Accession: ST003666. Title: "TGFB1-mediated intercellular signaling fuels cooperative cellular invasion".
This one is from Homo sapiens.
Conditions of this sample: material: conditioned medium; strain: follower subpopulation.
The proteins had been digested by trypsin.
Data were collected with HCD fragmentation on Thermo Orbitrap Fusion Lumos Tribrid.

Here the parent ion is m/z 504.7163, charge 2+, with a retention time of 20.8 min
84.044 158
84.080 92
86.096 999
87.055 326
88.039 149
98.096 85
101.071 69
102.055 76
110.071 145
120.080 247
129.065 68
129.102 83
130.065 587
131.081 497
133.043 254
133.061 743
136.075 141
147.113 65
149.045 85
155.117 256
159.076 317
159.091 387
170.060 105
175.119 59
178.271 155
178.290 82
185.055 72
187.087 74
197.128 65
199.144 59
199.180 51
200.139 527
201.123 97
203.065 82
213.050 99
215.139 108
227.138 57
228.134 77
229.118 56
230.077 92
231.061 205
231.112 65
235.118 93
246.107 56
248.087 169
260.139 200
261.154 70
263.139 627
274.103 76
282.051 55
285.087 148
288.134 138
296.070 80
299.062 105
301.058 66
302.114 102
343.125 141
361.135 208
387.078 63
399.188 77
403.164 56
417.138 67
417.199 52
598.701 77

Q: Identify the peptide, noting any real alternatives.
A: SASDLTWDN
Conf.: 0.98

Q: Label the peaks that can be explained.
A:
| m/z | ion |
|---|---|
| 133.061 | y1 +N |
| 248.087 | y2 +D |
| 159.076 | b2 +SA |
| 246.107 | b3 +S |
| 361.135 | b4 +D |
| 230.077 | y2-H2O |
| 231.061 | y2-NH3 |
| 417.138 | y3-NH3 |
| 343.125 | b4-H2O |
| 131.081 | a2 |
| 274.103 | int ASD |
| 403.164 | int TWD |
| 417.199 | int SDLT |
| 86.096 | Imm-L/I |
| 87.055 | Imm-N |
| 88.039 | Imm-D |
| 159.091 | Imm-W |

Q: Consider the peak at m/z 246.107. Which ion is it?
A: That peak, m/z 246.107, is b3: the first 3 residues (SAS), charge 1+.

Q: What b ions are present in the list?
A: b2, b3 and b4.

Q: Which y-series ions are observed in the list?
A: y1 and y2.

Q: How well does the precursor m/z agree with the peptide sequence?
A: The calculated m/z equals 504.7171; accordingly, the error equals -1.5 ppm.